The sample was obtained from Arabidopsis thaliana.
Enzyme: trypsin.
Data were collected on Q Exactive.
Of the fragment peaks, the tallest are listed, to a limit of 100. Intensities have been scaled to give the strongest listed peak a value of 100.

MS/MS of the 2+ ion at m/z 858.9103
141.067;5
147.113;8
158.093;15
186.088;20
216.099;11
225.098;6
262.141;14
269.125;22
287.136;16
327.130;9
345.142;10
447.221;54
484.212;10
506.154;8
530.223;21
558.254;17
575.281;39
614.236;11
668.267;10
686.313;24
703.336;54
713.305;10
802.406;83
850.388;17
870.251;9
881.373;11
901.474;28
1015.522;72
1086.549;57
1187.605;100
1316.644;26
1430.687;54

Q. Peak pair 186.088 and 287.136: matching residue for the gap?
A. They sit 101.048 apart, and that matches threonine (T) (residue mass 101.048).

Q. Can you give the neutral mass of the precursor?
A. The expression (m/z − 1.00728) × 2 evaluates to 1715.806 Da.

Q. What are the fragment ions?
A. y1 +K 147.113 | y2 +D 262.141 | y4 +GQ 447.221 | y5 +Q 575.281 | y6 +Q 703.336 | y7 +V 802.406 | y8 +V 901.474 | y9 +N 1015.522 | y10 +A 1086.549 | y11 +T 1187.605 | y12 +E 1316.644 | y13 +N 1430.687 | b2 +NA 186.088 | b3 +T 287.136 | b5 +NE 530.223 | y5-17 558.254 | y6-17 686.313 | b3-18 269.125 | b6-17 614.236 | a2 158.093 | precursor-17^2 850.388 | internal TN 216.099 | internal TNE-18 327.130 | internal TNE 345.142

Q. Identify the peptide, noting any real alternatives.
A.
- NATNETANVVQQGQDK: 0.99

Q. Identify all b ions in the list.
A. b2, b3 and b5.

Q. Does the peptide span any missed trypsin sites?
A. There are none.

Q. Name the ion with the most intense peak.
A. You are looking at y11 at m/z 1187.605, which corresponds to the last 11 residues (TANVVQQGQDK), charge 1+.

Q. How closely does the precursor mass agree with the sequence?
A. Referenced to the computed m/z of 858.9110, the error is -0.8 ppm.